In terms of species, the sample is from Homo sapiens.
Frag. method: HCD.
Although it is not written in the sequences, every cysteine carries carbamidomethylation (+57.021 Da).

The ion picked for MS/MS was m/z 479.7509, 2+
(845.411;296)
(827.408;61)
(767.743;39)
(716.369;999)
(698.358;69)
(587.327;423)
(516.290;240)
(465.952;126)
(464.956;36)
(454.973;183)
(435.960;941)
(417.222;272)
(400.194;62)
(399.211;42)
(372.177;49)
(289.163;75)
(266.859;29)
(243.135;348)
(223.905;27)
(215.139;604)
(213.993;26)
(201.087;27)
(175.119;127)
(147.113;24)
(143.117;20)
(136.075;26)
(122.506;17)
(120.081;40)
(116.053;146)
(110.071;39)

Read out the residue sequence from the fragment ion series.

The precursor appears at m/z 479.7509 with charge 2+; its neutral mass is 957.487 Da.

y series from the C-terminal end, starting value H2O + H+ (19.018):
y1 175.119: +156.101 = R
y2 289.163: +114.044 = N
y3 417.222: +128.059 = Q
y4 516.290: +99.068 = V
y5 587.327: +71.037 = A
y6 716.369: +129.042 = E
y7 845.411: +129.042 = E
What is left from the last y ion to MH+: 113.08 = L/I

Series: b; read from: N-terminus; start: a proton (1.007):
b2 243.135: +242.128 = perhaps E + L/I, or K + N (order unknown)
b3 372.177: +129.042 = E

The matched sequence, LEEAVQNR, has a theoretical mass of 957.488 Da. The mass differences alone cannot distinguish L from I.

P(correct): 0.99
Matched peaks:
y1: 175.119
internal-EA: 201.087
a2: 215.139
b2: 243.135
y2: 289.163
b3: 372.177
y3-H2O: 399.211
y3-NH3: 400.194
y3: 417.222
y4: 516.290
y5: 587.327
y6-H2O: 698.358
y6: 716.369
y7-H2O: 827.408
y7: 845.411